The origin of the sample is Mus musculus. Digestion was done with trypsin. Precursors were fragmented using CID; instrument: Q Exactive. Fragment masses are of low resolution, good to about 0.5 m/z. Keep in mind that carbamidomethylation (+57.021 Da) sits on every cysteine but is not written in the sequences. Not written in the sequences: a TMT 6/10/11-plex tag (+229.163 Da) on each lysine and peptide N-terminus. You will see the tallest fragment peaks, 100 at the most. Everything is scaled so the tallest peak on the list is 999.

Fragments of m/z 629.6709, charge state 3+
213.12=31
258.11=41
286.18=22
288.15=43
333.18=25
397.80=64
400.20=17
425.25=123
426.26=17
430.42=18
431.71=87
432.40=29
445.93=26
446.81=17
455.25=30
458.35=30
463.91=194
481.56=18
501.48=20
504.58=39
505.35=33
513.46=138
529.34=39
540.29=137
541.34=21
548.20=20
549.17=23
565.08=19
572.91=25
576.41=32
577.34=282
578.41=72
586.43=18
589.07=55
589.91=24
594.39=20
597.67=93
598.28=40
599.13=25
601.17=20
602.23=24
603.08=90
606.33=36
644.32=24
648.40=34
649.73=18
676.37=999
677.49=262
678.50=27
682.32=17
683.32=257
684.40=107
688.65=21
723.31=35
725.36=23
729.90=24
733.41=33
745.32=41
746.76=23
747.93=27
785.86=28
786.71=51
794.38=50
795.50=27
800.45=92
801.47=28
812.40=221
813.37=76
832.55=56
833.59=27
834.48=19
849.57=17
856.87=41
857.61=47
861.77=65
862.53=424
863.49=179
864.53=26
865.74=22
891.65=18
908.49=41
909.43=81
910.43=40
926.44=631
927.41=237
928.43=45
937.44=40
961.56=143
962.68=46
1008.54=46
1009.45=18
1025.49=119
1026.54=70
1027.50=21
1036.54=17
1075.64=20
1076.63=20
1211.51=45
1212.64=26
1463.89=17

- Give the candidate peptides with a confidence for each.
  {"SFLVWVNEE[Methyl]DHLR": "fairly confident"}

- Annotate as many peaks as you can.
  676.37: b4
926.44: y7
862.53: b5
577.34: b3
677.49: b4 13C
683.32: y5
927.41: y7 13C
812.40: y6
463.91: y7^2
863.49: b5 13C
961.56: b6
513.46: y8^2
540.29: y4
425.25: y3
1025.49: y8
684.40: y5 13C
597.67: y9-NH3^2 or y9-H2O^2
800.45: b11^2
603.08: b8^2
431.71: b5^2 or y10-H2O^3
909.43: y7-NH3
813.37: y6 13C
578.41: b3 13C
1026.54: y8 13C
794.38: y6-H2O
962.68: b6 13C
1211.51: y9
288.15: y2
910.43: y7-NH3 13C
529.34: b7-H2O^2
606.33: y9^2
648.40: a4
213.12: y3^2
785.86: y12^2
795.50: y6-H2O 13C
1212.64: y9 13C
541.34: y4 13C
1075.64: b7
426.26: y3 13C

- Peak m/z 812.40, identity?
  m/z 812.40 is due to y6, that is, the last 6 residues (EEDHLR), charge 1+.

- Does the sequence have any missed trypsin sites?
  None were missed.

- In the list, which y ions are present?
  y2, y3, y4, y5, y6, y7, y8, y9 and y12.